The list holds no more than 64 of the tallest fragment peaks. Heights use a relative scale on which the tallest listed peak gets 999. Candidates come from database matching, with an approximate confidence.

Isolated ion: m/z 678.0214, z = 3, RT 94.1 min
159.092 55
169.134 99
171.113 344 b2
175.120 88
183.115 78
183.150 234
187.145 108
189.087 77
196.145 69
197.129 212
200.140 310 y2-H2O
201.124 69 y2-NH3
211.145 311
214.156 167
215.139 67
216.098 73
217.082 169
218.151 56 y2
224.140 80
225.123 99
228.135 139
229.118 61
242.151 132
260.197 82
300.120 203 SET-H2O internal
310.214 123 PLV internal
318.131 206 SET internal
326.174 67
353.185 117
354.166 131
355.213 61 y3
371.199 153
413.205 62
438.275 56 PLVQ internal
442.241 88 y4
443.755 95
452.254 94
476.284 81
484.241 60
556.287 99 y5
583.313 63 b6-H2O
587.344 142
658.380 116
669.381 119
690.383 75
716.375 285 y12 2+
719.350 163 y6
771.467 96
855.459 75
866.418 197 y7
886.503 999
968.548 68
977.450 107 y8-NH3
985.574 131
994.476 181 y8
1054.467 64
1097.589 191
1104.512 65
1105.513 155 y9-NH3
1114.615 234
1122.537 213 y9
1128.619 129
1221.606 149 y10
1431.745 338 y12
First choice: VASETLPLVQQFYNSHAK (99%)
Formula: C92H142N24O28
Theoretical neutral mass: 2031.0425 Da
Error: -0.1 ppm
Share of listed intensity explained: 38%
Bonds covered: 11 of 17
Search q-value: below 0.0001
Neutral mass: 2031.042 Da
Residues the ladder does not order: V1-A2, S3-L6, P7-L8, A17-K18

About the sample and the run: Species: Bombyx mori. Sample details: material: whole animal; time: pupa, day 3 post-pupation; stage: pupa. Protease used: trypsin. The instrument in this experiment was Orbitrap Exploris 480; ions were fragmented by HCD.